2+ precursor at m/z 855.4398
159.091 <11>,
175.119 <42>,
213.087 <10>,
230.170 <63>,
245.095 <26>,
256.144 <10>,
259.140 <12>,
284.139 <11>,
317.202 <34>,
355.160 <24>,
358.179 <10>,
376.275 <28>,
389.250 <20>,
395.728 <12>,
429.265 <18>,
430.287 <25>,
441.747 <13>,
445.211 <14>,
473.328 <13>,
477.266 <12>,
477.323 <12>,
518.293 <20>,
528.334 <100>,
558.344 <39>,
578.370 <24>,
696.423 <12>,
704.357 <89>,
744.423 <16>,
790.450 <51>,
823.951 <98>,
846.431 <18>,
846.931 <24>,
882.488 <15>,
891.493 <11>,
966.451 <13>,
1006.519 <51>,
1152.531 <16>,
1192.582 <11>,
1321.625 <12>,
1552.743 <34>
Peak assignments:
y_1	175.12
y_3	389.25
y_4	518.29
y_6	704.36
y_8	966.45
y_9	1152.53
b_1	317.20
b_2	430.29
b_3	558.34
b_4	744.42
b_5	891.49
b_6	1006.52
b_8	1192.58
b_9	1321.63
y_2-NH3	259.14
precursor-H2O²⁺	846.43
precursor-NH3²⁺	846.93
Imm-W	159.09
whole tag	230.17
Matches:
- [+229.1629]-SLQWFDGEELTR (confidence 0.99)
Molecular formula: C74[13C]4H117N18[15N]O24; Precursor mass error: +1.6 ppm; Intensity explained: 49%; Bond coverage: 9 of 11; Source protein: Uncharacterized protein (E8L03_09995, A0ABX6NGH8); Residues: 160-171; Taxon: Oceanidesulfovibrio marinus; Precursor neutral mass: 1708.865 Da

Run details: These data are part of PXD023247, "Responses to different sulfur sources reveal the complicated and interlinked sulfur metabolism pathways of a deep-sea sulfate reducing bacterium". This one is from Oceanidesulfovibrio marinus. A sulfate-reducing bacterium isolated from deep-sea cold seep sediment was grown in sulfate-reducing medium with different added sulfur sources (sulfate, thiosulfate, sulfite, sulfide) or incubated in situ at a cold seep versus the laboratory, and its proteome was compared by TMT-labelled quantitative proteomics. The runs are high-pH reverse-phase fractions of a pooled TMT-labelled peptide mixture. Experimental condition: run type: fraction series; strain: CS1; material: cells. Proteins were subjected to digestion with trypsin. Acquisition: HCD on Q Exactive Plus.